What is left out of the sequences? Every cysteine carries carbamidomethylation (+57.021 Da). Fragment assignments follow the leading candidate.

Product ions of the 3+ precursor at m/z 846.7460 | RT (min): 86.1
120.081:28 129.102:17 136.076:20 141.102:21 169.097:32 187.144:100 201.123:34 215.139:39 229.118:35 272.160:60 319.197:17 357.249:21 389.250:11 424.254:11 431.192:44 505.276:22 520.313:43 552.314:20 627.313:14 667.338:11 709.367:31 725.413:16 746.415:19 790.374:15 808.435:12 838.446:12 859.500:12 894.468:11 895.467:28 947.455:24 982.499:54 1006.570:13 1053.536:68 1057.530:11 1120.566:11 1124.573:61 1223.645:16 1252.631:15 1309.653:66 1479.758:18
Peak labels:
389.250	y(3) +NKK
552.314	y(4) +Y
667.338	y(5) +D
894.468	y(7) +NI
1057.530	y(8) +Y
947.455	y(15)++
215.139	b(2) +TI
129.102	y(1)-H2O
627.313	b(6)-H2O
187.144	a(2)
431.192	int. PAFD
120.081	imm F
136.076	imm Y
Assignment: TIPAFDPVYFSNEYNIDYNKK (highly likely, 90%)
Modified residues: none
Formula: C119H168N26O36
Calculated mass: 2537.2115 Da
Error: +1.9 ppm
Cleavages seen: 7 of 20
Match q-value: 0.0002
Measured neutral mass: 2537.216 Da
Order taken from the database: T1-I2, P3-D6, P7-E13, N15-I16, N19-K21
Further peaks fit a co-eluting peptide: TLGLGQAASSVGFWATK/2 at m/z 847.45, with b(3) 272.160, y(3) 319.197, y(4) 505.276, y(6) 709.367, y(7) 808.435, y(8) 895.467, y(9) 982.499, y(10) 1053.536, y(11) 1124.573, y(12) 1252.631, y(13) 1309.653, y(15) 1479.758

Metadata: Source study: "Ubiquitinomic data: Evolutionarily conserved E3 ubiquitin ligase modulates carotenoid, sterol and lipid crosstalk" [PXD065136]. The biological material was derived from Phaffia rhodozyma. Experimental condition: strain: CBS 6938; material: cells; time: 12 h culture; extract: K-ε-GG ubiquitin remnant peptide enrichment. Enzyme used for proteolysis: trypsin. Tandem mass spectra were obtained on Q Exactive HF-X by means of HCD fragmentation.